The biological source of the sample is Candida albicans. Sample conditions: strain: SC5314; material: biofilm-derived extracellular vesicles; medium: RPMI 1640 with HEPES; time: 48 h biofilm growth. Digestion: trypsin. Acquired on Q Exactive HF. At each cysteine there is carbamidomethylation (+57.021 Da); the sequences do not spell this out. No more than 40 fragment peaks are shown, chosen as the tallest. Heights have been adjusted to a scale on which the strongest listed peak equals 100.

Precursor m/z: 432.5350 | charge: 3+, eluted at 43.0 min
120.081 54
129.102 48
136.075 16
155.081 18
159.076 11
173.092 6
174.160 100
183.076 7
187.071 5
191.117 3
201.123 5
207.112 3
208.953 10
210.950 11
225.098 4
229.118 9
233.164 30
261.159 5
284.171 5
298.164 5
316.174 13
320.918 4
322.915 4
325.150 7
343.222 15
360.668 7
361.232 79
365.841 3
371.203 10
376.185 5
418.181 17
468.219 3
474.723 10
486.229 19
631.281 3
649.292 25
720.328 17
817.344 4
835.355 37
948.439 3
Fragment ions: {"y2": 284.171, "y3": 371.203, "y4": 486.229, "y5": 649.292, "y5^2": 325.150, "y6": 720.328, "y6^2": 360.668, "y7": 835.355, "y7^2": 418.181, "y8": 948.439, "y8^2": 474.723, "y9^3": 365.841, "y1-H2O": 129.102, "y4-H2O": 468.219, "y5-H2O": 631.281, "y7-H2O": 817.344, "b2-H2O": 183.076, "a2": 173.092, "int. FID": 376.185, "imm(F)": 120.081, "imm(Y)": 136.075}
Leading candidate: EAFIDAYDSHK
Confidence: confident, 99%
Elemental formula: C58H82N14O20
Calculated monoisotopic mass: 1294.5830 Da
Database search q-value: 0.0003
Organism: Candida albicans
Residues whose order the peaks leave open: E1-A2, H10-K11